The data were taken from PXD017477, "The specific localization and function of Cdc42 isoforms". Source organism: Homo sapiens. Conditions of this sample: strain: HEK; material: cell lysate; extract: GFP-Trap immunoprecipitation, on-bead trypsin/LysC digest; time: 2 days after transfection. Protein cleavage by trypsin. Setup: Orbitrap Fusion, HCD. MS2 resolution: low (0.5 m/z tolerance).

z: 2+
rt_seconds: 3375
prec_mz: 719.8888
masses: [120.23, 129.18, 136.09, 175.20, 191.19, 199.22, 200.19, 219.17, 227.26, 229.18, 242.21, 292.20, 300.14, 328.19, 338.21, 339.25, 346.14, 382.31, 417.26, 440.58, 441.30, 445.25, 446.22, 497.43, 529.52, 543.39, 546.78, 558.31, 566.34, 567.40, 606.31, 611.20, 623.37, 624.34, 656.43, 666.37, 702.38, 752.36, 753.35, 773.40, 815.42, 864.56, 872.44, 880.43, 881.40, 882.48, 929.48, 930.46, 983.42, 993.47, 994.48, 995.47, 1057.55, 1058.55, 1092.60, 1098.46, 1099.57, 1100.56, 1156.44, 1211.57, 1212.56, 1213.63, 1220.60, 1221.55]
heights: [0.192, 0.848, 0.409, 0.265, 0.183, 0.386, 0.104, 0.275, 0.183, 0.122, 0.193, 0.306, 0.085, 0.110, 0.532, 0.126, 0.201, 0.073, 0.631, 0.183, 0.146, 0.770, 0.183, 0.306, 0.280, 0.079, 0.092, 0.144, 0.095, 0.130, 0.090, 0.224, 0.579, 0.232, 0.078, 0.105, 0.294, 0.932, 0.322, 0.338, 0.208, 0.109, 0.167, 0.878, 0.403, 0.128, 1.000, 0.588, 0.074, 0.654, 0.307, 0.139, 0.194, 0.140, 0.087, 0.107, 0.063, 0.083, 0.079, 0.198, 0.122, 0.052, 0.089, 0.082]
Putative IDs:
  AFYKGVAPLWMR	0.99
Precursor mass error: +2.7 ppm; Backbone bonds with an ion: 7 of 11; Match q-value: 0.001; Protein: Solute carrier family 25 member 3 (SLC25A3, Q00325); Position in protein: 215-226; Organism: Homo sapiens; Observed mass: 1437.763 Da
Ion assignments: 120.23 [immonium F]; 136.09 [immonium Y]; 175.20 [y(1)]; 191.19 [a(2)]; 219.17 [b(2)]; 382.31 [b(3)]; 529.52 [y(9)^2]; 567.40 [b(5) or b(10)^2]; 666.37 [b(6)]; 702.38 [y(5)]; 773.40 [y(6)]; 872.44 [y(7)]; 929.48 [y(8)]; 930.46 [y(8) 13C]; 1057.55 [y(9)]; 1058.55 [y(9) 13C]; 1220.60 [y(10)]; 1221.55 [y(10) 13C]